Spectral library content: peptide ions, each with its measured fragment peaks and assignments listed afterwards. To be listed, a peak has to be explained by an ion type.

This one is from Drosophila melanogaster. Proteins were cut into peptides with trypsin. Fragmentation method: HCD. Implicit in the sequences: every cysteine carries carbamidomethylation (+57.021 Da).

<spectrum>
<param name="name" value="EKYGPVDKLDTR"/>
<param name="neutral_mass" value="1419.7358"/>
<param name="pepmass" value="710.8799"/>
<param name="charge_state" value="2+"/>
<moz>136.076 175.120 240.135 258.146 276.168 391.194 403.199 421.209 460.220 472.265 478.231 500.777 582.307 632.375 646.357 701.873 747.400 789.381 943.524 1000.545 1127.572 1145.589 1163.608</moz>
<h>30 8 29 6 100 4 4 18 3 4 5 4 9 15 5 15 8 5 20 36 11 25 32</h>
<annotation>"imm. Y" "y1" "b2-H2O" "b2" "y2" "y3" "b3-H2O" "b3" "b4-H2O" "y8++" "b4" "y9++" "y10++" "y5" "y11++" "precursor-H2O++" "y6" "b7" "y8" "y9" "b10-H2O" "b10" "y10"</annotation>
</spectrum>
Confidence: 99%